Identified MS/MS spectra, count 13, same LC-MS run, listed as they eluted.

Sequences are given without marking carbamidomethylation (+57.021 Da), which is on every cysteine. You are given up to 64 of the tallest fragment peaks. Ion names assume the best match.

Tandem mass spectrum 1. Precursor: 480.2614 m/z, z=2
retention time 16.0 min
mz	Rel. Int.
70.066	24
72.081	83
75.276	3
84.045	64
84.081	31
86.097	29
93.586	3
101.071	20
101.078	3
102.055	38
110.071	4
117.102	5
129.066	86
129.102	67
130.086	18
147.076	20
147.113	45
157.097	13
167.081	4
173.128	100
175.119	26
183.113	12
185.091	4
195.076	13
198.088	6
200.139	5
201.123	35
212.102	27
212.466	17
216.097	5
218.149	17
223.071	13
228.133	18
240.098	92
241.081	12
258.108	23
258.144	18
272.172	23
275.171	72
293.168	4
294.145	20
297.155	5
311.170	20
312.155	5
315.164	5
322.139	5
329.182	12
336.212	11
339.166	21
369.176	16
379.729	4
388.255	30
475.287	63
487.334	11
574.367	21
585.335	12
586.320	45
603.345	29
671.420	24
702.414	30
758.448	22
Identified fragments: 72.081 imm(V); 84.045 imm(E-18); 84.081 imm(K-17); 86.097 imm(L/I); 101.071 imm(Q); 102.055 a1; 129.066 internal GA; 129.102 y1-18; 130.086 y1-17; 147.113 y1; 198.088 internal QS-18; 200.139 y2-18; 201.123 y2-17; 216.097 internal QS; 218.149 y2; 228.133 internal QV; 240.098 b2-18; 241.081 b2-17; 258.108 b2; 258.144 y3-17; 275.171 y3; 293.168 y6-18^2+; 297.155 internal VQS-18; 315.164 internal VQS; 329.182 a3; 339.166 b3-18; 388.255 y4; 475.287 y5; 585.335 y6-18; 586.320 y6-17; 603.345 y6; 702.414 y7
Peptide: EQVQSLGAK
Est. probability: 99%
PTMs: none
Explained intensity: 69%
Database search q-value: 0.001
Precursor neutral mass: 958.508 Da

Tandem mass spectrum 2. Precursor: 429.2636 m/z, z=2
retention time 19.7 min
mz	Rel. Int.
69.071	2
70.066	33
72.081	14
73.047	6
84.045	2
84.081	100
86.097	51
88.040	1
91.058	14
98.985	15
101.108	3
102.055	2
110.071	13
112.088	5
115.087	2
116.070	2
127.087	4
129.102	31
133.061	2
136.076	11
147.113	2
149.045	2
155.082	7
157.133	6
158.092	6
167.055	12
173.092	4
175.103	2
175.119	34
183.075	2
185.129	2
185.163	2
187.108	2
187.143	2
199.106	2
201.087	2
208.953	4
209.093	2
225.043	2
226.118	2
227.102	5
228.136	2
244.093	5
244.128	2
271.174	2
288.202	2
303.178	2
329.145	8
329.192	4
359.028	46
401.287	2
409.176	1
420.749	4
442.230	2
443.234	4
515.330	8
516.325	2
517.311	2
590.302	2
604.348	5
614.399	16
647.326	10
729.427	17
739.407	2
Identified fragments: 72.081 imm(V); 84.081 imm(K-17); 86.097 imm(L/I); 88.040 imm(D); 101.108 a1; 112.088 imm(R-17); 158.092 y1-17; 175.119 y1; 226.118 b2-18; 227.102 b2-17; 244.128 b2; 271.174 y2-17; 288.202 y2; 329.145 internal DVN; 401.287 y3; 420.749 prec-17^2+; 442.230 internal DVNL; 515.330 y4; 614.399 y5; 729.427 y6
Peptide: KDVNLIR
Est. probability: 99%
PTMs: none
Explained intensity: 50%
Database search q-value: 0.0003
Precursor neutral mass: 856.513 Da

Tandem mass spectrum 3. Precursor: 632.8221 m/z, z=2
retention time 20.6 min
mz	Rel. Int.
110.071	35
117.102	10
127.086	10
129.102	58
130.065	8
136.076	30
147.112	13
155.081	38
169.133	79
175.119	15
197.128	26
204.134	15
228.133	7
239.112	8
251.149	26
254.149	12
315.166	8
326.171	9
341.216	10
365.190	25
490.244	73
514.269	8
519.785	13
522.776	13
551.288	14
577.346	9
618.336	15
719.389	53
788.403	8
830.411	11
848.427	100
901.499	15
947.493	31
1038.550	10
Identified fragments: 127.086 internal GP-28; 136.076 imm(Y); 155.081 internal GP; 169.133 internal PV-28; 175.119 y1; 197.128 internal PV; 254.149 internal GPV; 326.171 internal PVE; 490.244 y4; 514.269 y9-17^2+; 522.776 y9^2+; 551.288 y10^2+; 618.336 y5; 719.389 y6; 830.411 y7-18; 848.427 y7; 947.493 y8
Peptide: YGPVETKPMSR
Est. probability: 99%
PTMs: none
Explained intensity: 66%
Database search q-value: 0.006
Precursor neutral mass: 1263.630 Da
Likely also present: VQHLVQVEEGK/2 at m/z 633.35, with 147.112 y1; 204.134 y2; 228.133 b2; 365.190 b3; 577.346 b5; 901.499 y8; 1038.550 y9

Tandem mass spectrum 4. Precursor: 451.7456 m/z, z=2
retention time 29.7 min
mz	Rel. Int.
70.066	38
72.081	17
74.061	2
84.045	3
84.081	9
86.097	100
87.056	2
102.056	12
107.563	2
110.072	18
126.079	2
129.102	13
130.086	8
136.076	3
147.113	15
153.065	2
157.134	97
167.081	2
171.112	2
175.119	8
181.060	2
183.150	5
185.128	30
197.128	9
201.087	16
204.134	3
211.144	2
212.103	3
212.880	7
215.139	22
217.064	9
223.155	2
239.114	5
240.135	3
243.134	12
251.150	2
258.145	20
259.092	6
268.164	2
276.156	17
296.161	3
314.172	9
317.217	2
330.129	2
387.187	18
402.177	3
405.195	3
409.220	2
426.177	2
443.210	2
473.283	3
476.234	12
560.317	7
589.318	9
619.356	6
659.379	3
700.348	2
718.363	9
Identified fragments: 84.045 imm(E-18); 84.081 imm(K-17); 86.097 imm(L/I); 102.056 imm(E); 129.102 y1-18; 130.086 y1-17; 147.113 y1; 157.134 a2; 185.128 b2; 201.087 internal AE; 215.139 internal LE-28; 243.134 internal LE; 258.145 y2-18; 259.092 internal EE; 276.156 y2; 296.161 b3-18; 314.172 b3; 330.129 internal AEE; 387.187 y3-18; 405.195 y3; 443.210 internal ELAE; 476.234 y4; 589.318 y5; 700.348 y6-18; 718.363 y6
Peptide: ALELAEEK
Est. probability: 99%
PTMs: none
Explained intensity: 71%
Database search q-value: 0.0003
Precursor neutral mass: 901.477 Da

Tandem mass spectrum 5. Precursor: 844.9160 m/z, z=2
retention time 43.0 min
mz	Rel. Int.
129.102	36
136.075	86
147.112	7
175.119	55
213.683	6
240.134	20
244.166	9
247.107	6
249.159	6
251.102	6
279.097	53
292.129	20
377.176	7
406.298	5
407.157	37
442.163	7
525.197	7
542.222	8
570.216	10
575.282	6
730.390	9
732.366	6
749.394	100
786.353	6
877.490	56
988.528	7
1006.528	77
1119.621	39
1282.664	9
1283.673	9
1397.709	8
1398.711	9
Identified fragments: 136.075 imm(Y); 175.119 y1; 251.102 internal YD-28; 279.097 internal YD; 292.129 b3; 377.176 y3; 407.157 b4; 442.163 internal YDY; 542.222 a5; 570.216 b5; 575.282 internal PFKSD; 732.366 y6-17; 749.394 y6; 877.490 y7; 988.528 y8-18; 1006.528 y8; 1119.621 y9; 1282.664 y10; 1283.673 y10 isotope; 1397.709 y11; 1398.711 y11 isotope
Peptide: GAYDYIEKPFKSDR
Est. probability: 99%
PTMs: none
Explained intensity: 84%
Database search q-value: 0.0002
Precursor neutral mass: 1687.817 Da

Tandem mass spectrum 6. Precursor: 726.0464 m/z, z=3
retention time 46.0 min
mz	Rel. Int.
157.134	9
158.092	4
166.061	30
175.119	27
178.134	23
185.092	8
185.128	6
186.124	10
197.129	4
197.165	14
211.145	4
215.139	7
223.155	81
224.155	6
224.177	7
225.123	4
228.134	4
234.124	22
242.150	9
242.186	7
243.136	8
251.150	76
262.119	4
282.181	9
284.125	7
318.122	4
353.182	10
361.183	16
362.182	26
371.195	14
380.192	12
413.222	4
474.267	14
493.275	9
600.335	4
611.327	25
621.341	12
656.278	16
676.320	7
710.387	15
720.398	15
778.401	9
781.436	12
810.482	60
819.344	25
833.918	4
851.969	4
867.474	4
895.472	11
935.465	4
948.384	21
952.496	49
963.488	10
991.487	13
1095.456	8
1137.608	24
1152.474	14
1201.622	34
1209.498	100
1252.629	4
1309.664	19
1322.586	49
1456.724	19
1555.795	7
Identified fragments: 158.092 y1-17; 175.119 y1; 186.124 internal GK; 215.139 internal IE-28; 223.155 a2; 225.123 internal IE-18; 228.134 internal QV; 242.150 internal IQ; 243.136 internal IE; 251.150 b2; 353.182 internal EIQ-18; 361.183 y3; 362.182 b3-18; 371.195 internal EIQ; 380.192 b3; 474.267 y4; 493.275 b4; 611.327 y5; 621.341 b5; 710.387 y6; 720.398 b6; 778.401 y15^2+; 781.436 y7; 833.918 y16-17^2+; 867.474 b7; 895.472 y8; 935.465 y9-17; 952.496 y9; 963.488 y18^2+; 1137.608 y11; 1252.629 y12; 1309.664 y13; 1456.724 y14; 1555.795 y15
Peptide: HIEIQVFGDGKGNAVHLGER
Est. probability: 99%
PTMs: none
Explained intensity: 52%
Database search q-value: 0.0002
Precursor neutral mass: 2175.117 Da

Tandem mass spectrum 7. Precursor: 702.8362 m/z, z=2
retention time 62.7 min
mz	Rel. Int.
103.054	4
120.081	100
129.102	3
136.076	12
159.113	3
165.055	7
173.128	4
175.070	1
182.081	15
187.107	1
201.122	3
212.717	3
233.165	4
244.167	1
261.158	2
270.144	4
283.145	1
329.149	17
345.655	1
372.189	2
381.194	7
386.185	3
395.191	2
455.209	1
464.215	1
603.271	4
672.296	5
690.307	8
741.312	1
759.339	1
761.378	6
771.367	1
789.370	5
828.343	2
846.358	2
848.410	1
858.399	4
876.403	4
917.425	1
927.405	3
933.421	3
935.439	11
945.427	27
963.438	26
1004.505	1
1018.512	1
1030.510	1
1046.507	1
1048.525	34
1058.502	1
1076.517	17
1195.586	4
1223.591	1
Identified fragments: 120.081 imm(F); 136.076 imm(Y); 159.113 internal SV-28; 173.128 internal SL-28; 175.070 internal SS; 182.081 y1; 187.107 internal SV; 201.122 internal SL; 233.165 internal LF-28; 261.158 internal LF; 329.149 y2; 345.655 b6^2+; 386.185 b7-18^2+; 395.191 b7^2+; 603.271 b5; 672.296 b6-18; 690.307 b6; 761.378 a7; 771.367 b7-18; 789.370 b7; 848.410 a8; 858.399 b8-18; 876.403 b8; 935.439 a9; 945.427 b9-18; 963.438 b9; 1048.525 a10; 1058.502 b10-18; 1076.517 b10; 1195.586 a11; 1223.591 b11
Peptide: TSREESVSSLFY
Est. probability: 99%
PTMs: none
Explained intensity: 86%
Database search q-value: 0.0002
Precursor neutral mass: 1403.658 Da

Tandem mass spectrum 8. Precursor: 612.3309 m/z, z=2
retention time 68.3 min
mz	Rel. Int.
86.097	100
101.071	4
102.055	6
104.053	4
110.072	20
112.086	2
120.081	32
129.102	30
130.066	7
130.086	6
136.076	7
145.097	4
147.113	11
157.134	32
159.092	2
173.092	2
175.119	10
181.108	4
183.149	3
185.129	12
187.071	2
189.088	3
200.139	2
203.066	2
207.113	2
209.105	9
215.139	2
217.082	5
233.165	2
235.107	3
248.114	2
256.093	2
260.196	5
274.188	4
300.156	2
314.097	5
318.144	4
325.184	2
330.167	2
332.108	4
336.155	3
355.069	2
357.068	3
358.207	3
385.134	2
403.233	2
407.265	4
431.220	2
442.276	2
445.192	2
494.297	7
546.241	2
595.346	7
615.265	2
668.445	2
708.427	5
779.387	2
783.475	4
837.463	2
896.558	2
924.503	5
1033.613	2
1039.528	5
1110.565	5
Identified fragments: 86.097 imm(L/I); 102.055 imm(E); 120.081 imm(F); 129.102 y1-18; 130.086 y1-17; 147.113 y1; 157.134 a2; 185.129 b2; 187.071 internal AD; 189.088 internal TS; 203.066 internal DS; 207.113 internal SF-28; 215.139 internal LT; 217.082 internal SE; 235.107 internal SF; 260.196 y2; 300.156 b3; 314.097 internal DSE-18; 318.144 internal TSF-18; 330.167 internal SEL; 332.108 internal DSE; 336.155 internal TSF; 407.265 y3; 445.192 internal DSEL; 494.297 y4; 595.346 y5; 708.427 y6; 837.463 y7; 924.503 y8; 1039.528 y9; 1110.565 y10
Peptide: IADSELTSFIK
Est. probability: 99%
PTMs: none
Explained intensity: 73%
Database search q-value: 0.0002
Precursor neutral mass: 1222.647 Da

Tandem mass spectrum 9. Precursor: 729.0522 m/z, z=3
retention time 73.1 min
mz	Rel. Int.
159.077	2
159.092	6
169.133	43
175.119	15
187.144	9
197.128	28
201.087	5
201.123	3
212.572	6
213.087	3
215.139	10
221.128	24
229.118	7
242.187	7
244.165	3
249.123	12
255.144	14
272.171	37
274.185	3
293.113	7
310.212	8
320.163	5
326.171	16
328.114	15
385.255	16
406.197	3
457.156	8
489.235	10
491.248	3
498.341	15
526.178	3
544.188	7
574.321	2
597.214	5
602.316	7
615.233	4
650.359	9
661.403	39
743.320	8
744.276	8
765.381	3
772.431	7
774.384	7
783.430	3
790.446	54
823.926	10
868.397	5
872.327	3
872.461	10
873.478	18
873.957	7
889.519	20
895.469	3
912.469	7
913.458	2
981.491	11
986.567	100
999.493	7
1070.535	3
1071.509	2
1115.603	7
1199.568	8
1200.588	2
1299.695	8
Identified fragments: 159.077 internal SA; 175.119 y1; 187.144 a2; 197.128 b2-18; 201.087 internal AE; 201.123 internal VE-28; 213.087 internal PD; 215.139 b2; 229.118 internal VE; 242.187 internal IK; 255.144 y2-17; 272.171 y2; 293.113 internal EY; 310.212 b3-18; 326.171 internal EPV; 328.114 internal PDD; 385.255 y3; 406.197 internal EYL; 457.156 internal PDDE; 489.235 internal PVEY; 491.248 b9-18^2+; 498.341 y4; 544.188 internal PDDES; 602.316 internal PVEYL; 661.403 y5; 772.431 y6-18; 783.430 b7; 790.446 y6; 889.519 y7; 912.469 b8; 981.491 b9-18; 986.567 y8; 999.493 b9; 1070.535 b10; 1115.603 y9; 1199.568 b11
Peptide: ITIKPDDESAEPVEYLIPR
Est. probability: 99%
PTMs: none
Explained intensity: 70%
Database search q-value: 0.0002
Precursor neutral mass: 2184.135 Da

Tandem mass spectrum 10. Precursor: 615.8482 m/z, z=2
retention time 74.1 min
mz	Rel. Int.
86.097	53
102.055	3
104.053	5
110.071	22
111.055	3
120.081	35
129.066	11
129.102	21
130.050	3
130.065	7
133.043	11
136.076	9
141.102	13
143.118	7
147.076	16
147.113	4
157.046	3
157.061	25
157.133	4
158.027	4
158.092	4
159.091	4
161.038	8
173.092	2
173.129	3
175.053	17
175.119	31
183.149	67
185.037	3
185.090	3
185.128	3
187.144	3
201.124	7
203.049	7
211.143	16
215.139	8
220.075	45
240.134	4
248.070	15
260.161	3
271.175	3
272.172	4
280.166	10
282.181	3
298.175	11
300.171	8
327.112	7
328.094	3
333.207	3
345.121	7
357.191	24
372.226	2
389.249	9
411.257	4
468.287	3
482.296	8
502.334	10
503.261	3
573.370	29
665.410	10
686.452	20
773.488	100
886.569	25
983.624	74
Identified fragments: 86.097 imm(L/I); 133.043 a1; 157.133 internal LA-28; 158.092 y1-17; 173.129 internal IS-28; 175.119 y1; 183.149 internal PI-28; 185.090 internal SP; 185.128 internal LA; 187.144 internal IT-28; 201.124 internal IS; 211.143 internal PI; 215.139 internal IT; 220.075 a2; 248.070 b2; 271.175 y2-17; 280.166 internal SPI-18; 298.175 internal SPI; 327.112 b3-18; 345.121 b3; 372.226 y3-17; 389.249 y3; 411.257 internal PISL; 482.296 internal PISLA; 502.334 y4; 573.370 y5; 686.452 y6; 773.488 y7; 886.569 y8; 983.624 y9
Peptide: CSPISLAITIR
Est. probability: 99%
PTMs: only the fixed ones
Explained intensity: 67%
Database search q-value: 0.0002
Precursor neutral mass: 1229.682 Da

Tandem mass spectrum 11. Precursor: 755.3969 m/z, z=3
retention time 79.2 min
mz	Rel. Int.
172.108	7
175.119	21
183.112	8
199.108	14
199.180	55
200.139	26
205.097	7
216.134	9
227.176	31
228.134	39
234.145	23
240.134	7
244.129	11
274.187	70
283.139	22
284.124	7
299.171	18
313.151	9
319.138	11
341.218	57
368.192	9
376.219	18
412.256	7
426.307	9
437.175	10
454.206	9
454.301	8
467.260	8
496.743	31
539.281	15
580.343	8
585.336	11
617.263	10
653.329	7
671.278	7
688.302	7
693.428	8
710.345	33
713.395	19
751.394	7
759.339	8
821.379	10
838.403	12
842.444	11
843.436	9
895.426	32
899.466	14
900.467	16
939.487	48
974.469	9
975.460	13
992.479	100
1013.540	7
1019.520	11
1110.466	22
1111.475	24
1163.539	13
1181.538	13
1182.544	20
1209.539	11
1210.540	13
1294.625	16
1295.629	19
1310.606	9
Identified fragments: 199.180 a2; 200.139 internal IN-28; 205.097 internal FG; 216.134 y2-18; 227.176 b2; 228.134 internal IN; 234.145 y2; 244.129 internal VSG; 283.139 internal PGQ; 299.171 internal NIA; 319.138 internal FGN; 341.218 b3; 376.219 y4; 412.256 internal INIA; 426.307 a4; 454.206 internal PGQGN; 454.301 b4; 496.743 y10^2+; 539.281 y5; 617.263 internal PGQGNY; 653.329 y6; 693.428 b7-18; 710.345 y7; 821.379 y8-17; 838.403 y8; 895.426 y9; 974.469 y10-18; 975.460 y10-17; 992.479 y10; 1163.539 y12; 1310.606 y13
Peptide: IINIASVSGVFGNPGQGNYAASK
Est. probability: 99%
PTMs: none
Explained intensity: 57%
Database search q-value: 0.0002
Precursor neutral mass: 2263.169 Da

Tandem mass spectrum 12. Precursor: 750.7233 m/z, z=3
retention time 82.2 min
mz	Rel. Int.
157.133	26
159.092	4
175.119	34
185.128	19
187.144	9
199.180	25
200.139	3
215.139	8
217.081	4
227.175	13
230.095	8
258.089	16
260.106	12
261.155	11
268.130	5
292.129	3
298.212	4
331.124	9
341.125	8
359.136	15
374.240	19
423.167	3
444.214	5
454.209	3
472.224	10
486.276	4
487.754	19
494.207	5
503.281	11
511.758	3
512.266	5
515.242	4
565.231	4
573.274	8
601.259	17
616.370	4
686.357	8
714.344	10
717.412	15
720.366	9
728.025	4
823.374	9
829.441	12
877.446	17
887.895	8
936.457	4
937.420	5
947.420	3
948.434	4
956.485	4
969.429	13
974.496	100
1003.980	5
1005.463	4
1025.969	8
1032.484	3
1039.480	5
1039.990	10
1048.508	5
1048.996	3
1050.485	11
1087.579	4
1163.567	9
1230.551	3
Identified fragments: 187.144 internal TL-28; 199.180 a2; 215.139 internal TL; 217.081 internal SE; 227.175 b2; 230.095 internal PC-28; 258.089 internal PC; 260.106 internal MQ; 261.155 y3; 292.129 internal QY; 331.124 internal SEN; 341.125 internal PCT-18; 359.136 internal PCT; 374.240 y4; 423.167 internal MQY; 472.224 internal IPCT; 486.276 b4; 487.754 y9^2+; 494.207 internal MQYA; 503.281 y5; 616.370 y6; 714.344 internal PCTLEL; 717.412 y7; 720.366 b6; 877.446 y8; 936.457 b8; 956.485 y9-18; 974.496 y9; 1003.980 y18-17^2+; 1032.484 b9-18; 1050.485 b9; 1087.579 y10; 1163.567 b10
Peptide: LIMQYASENIIPCTLELGGK
Est. probability: 99%
PTMs: only the fixed ones
Explained intensity: 62%
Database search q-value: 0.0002
Precursor neutral mass: 2249.148 Da

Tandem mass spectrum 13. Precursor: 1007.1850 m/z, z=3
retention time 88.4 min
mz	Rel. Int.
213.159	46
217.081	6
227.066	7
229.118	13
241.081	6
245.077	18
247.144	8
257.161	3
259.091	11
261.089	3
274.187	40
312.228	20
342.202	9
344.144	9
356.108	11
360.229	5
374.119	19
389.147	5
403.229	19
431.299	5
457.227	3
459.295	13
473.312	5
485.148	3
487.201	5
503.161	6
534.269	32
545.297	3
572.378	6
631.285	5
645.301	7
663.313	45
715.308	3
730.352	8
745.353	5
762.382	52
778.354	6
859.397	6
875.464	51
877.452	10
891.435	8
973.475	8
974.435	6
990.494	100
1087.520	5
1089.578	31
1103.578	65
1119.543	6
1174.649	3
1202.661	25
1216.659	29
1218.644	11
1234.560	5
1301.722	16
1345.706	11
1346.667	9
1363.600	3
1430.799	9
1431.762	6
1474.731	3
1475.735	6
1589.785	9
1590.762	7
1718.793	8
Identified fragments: 213.159 b2; 217.081 internal ED-28; 227.066 internal ED-18; 229.118 internal DI; 241.081 internal EE-18; 245.077 internal ED; 247.144 internal VF; 257.161 y2-17; 259.091 internal EE; 261.089 internal EM; 274.187 y2; 312.228 b3; 342.202 internal IVE; 344.144 internal VED; 356.108 internal EDE-18; 360.229 internal VFL; 374.119 internal EDE; 389.147 internal CDI; 403.229 y3; 431.299 a4; 457.227 internal DIVE; 459.295 b4; 487.201 internal DEEL; 503.161 internal EDEE; 534.269 y4; 545.297 b9^2+; 572.378 b5; 645.301 y5-18; 663.313 y5; 745.353 y6-17; 762.382 y6; 875.464 y7; 973.475 y8-17; 990.494 y8; 1089.578 b9; 1103.578 y9; 1202.661 b10; 1216.659 y10; 1301.722 b11; 1345.706 y11; 1474.731 y12; 1475.735 y12 isotope; 1589.785 y13; 1718.793 y14
Peptide: IVVFLNKCDIVEDEELLDLVEMEVR
Est. probability: 99%
PTMs: only the fixed ones
Explained intensity: 86%
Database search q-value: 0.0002
Precursor neutral mass: 3018.533 Da

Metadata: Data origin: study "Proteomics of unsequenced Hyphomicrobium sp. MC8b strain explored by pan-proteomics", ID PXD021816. Derived from Hyphomicrobium sp. MC8b. Conditions of this sample: strain: MC8b; material: cells; medium: mineral minimal medium; time: exponential phase; genome: PRJEB40967. Proteins were subjected to digestion with trypsin. The instrument in this experiment was Q Exactive HF.